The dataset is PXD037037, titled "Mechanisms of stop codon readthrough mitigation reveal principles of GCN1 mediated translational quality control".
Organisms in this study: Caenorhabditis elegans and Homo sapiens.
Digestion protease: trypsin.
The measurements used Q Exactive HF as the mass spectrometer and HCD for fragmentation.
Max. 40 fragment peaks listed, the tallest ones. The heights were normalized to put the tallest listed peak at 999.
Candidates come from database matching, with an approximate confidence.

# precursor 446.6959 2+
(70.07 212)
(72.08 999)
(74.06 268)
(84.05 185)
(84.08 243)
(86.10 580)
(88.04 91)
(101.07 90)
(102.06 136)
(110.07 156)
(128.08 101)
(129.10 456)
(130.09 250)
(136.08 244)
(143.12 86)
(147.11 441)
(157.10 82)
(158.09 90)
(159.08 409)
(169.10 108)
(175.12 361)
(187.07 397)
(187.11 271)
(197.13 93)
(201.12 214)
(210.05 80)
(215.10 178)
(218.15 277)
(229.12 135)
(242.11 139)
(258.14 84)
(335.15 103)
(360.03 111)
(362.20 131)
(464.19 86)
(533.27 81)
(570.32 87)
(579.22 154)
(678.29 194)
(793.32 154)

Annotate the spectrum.
y1 at 175.12, y2 at 335.15, y3 at 464.19, y4 at 579.22, y5 at 678.29, y6 at 793.32, b2 at 215.10, y1-NH3 at 158.09, a2 at 187.11, immonium V at 72.08, immonium E-H2O at 84.05, immonium D at 88.04, immonium E at 102.06

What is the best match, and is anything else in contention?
{"VDVDEC(+57.02)R": 0.99}

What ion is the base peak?
It is immonium V at m/z 72.08: the immonium ion of valine.

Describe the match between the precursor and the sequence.
The mass error is +1.8 ppm, as the calculated m/z is 446.6951.

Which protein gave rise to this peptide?
Epidermal growth factor-like protein 8 (EGFL8, Q99944, Homo sapiens), residues 143 to 149; the same sequence is also encoded elsewhere (other genes: 1).